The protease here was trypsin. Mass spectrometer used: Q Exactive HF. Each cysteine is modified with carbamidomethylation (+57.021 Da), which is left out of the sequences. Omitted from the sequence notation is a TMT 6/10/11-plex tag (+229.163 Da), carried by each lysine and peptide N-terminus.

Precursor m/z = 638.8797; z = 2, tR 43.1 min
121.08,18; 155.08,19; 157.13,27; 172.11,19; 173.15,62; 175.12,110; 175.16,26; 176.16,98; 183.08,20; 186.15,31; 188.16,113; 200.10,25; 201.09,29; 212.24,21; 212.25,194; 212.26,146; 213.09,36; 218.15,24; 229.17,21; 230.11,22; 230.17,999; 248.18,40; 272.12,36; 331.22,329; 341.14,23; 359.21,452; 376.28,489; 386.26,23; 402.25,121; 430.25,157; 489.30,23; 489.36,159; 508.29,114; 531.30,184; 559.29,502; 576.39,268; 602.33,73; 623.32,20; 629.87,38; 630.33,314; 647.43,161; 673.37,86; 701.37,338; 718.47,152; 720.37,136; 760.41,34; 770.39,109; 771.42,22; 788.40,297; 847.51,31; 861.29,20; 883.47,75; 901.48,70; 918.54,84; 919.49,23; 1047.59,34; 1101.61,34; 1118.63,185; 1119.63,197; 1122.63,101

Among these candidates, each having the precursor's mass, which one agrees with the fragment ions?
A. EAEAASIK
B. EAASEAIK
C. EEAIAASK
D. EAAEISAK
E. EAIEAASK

Best fit: A

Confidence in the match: confident
Peak labels: 376.28 [y1+], 489.36 [y2+], 576.39 [y3+], 647.43 [y4+], 718.47 [y5+], 847.51 [y6+], 918.54 [y7+], 359.21 [b1+], 430.25 [b2+], 559.29 [b3+], 630.33 [b4+], 701.37 [b5+], 788.40 [b6+], 901.48 [b7+], 770.39 [b6-H2O+], 883.47 [b7-H2O+], 331.22 [a1+], 402.25 [a2+], 531.30 [a3+], 602.33 [a4+], 673.37 [a5+], 760.41 [a6+], 629.87 [parent-H2O++], 183.08 [int(AE-H2O)], 201.09 [int(AE)], 230.11 [int(AAS)], 272.12 [int(AEA)], 230.17 [intact tag]